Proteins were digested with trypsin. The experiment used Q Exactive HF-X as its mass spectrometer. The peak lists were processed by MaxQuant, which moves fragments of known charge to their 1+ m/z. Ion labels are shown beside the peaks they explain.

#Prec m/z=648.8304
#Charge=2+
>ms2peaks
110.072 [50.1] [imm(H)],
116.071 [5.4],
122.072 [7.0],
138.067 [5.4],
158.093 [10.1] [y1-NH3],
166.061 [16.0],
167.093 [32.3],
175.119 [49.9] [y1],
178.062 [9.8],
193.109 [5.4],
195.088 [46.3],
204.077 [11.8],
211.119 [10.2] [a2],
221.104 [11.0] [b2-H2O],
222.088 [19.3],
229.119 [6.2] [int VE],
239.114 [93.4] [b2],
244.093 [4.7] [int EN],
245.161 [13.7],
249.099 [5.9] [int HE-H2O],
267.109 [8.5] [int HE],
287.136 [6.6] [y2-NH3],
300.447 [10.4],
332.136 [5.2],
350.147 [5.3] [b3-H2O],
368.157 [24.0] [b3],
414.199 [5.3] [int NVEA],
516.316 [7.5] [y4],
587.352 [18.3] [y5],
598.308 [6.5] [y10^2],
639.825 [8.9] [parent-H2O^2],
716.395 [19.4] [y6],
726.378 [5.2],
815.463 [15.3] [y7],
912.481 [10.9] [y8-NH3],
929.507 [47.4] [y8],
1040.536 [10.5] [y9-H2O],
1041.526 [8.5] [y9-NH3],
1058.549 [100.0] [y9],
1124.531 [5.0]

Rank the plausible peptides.
THENVEALVER
Confidence: 99%

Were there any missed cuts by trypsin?
The peptide contains none.

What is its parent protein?
Isoform 6 of Titin (TTN, Q8WZ42-6), residues 3616 to 3626.